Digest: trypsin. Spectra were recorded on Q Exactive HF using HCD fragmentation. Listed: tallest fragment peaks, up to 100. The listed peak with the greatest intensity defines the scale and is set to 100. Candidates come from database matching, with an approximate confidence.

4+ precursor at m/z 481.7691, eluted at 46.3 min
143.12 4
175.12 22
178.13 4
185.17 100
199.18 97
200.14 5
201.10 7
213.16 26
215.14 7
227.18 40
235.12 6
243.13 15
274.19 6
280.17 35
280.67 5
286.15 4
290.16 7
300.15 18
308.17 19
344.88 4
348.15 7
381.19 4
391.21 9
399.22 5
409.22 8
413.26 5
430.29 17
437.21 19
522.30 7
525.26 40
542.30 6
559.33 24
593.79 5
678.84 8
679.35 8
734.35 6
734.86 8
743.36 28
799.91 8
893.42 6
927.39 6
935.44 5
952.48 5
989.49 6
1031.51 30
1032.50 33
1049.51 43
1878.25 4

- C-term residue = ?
  R = arginine.

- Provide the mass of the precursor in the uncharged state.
  By the relation M = (m/z − 1.00728) × 4, M is 1923.047 Da.

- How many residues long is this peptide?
  It contains 16 residues.

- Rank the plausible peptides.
  ILVIEGLHPMFDERVR, almost certain, 99%

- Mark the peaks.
  y1 175.12 | y2 274.19 | y3 430.29 | y4 559.33 | y4++ 280.17 | y7 952.48 | y8 1049.51 | y8++ 525.26 | y9++ 593.79 | y11++ 678.84 | y12++ 743.36 | y13++ 799.91 | b2 227.18 | y3-NH3 413.26 | y4-NH3 542.30 | y7-NH3 935.44 | y8-H2O 1031.51 | y8-NH3 1032.50 | y12-H2O++ 734.35 | y12-NH3++ 734.86 | a2 199.18 | int. LV-CO 185.17 | int. LV 213.16 | int. IE-CO 215.14 | int. HP 235.12 | int. IE 243.13 | int. IEG 300.15 | int. GLH 308.17 | int. VIEG 399.22 | int. EGLH 437.21 | y11++ isotope 679.35

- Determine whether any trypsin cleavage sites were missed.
  1 altogether: after R14.